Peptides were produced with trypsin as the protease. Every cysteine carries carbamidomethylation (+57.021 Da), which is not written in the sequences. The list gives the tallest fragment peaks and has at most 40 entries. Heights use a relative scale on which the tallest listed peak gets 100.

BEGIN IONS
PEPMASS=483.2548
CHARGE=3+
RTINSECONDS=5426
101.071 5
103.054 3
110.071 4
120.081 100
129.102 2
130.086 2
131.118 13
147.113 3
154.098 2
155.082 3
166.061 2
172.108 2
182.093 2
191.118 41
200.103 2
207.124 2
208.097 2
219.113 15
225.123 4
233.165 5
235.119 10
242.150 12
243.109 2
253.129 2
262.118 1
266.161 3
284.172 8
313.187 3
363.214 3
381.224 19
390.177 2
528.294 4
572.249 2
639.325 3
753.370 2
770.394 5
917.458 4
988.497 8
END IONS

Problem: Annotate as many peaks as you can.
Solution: 147.113 is y(1); 284.172 is y(2); 381.224 is y(3); 191.118 is y(3)²⁺; 528.294 is y(4); 770.394 is y(6); 917.458 is y(7); 988.497 is y(8); 219.113 is b(2); 129.102 is y(1)-H2O; 130.086 is y(1)-NH3; 266.161 is y(2)-H2O; 363.214 is y(3)-H2O; 639.325 is y(5)-NH3; 753.370 is y(6)-NH3; 172.108 is int QA-CO; 200.103 is int QA; 207.124 is int PH-CO; 235.119 is int PH; 242.150 is int LQ; 243.109 is int NQ; 262.118 is int FN; 313.187 is int LQA; 390.177 is int FNQ; 101.071 is imm(Q); 110.071 is imm(H); 120.081 is imm(F)

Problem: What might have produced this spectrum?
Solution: AFLQAFNQFPHK, 0.99